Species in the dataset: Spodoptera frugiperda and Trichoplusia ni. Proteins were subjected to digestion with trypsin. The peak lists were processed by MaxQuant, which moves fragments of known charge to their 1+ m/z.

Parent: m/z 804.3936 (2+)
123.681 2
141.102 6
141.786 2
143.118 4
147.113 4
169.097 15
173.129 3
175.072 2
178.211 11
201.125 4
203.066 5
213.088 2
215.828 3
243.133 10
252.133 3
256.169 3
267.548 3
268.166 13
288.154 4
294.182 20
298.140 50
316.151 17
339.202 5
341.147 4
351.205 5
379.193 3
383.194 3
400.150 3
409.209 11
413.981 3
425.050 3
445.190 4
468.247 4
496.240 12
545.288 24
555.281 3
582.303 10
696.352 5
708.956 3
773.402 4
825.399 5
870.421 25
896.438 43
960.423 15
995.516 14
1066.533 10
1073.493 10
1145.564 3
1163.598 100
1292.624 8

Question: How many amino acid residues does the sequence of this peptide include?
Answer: Peptide length = 15 residues.

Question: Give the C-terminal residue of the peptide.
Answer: The residue is lysine (K).

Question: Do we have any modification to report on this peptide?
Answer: Yes; deamidation on N13.

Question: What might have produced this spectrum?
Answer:
* DSIEPAVAESLSN[Deamidated]FK - near certain, 99%

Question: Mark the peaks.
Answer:
141.102  internal PA-CO
147.113  y_1
169.097  internal PA
173.129  internal SI-CO
175.072  a_2
201.125  internal SI
203.066  b_2
243.133  internal IE
268.166  internal PAV
288.154  a_3
294.182  y_2
298.140  b_3-H2O
316.151  b_3
339.202  internal PAVA
409.209  y_3
445.190  b_4
468.247  internal PAVAE
496.240  y_4
555.281  internal PAVAES
582.303  y_11(2+)
696.352  y_6
825.399  y_7
896.438  y_8
995.516  y_9
1066.533  y_10
1163.598  y_11
1292.624  y_12

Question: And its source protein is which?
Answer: Extended synaptotagmin-2-A isoform X1 (LOC113492714, A0A7E5VCV0, Trichoplusia ni), residues 135 to 149.

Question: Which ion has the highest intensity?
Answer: m/z 1163.598: y_11, the last 11 residues (PAVAESLSNFK), charge 1+.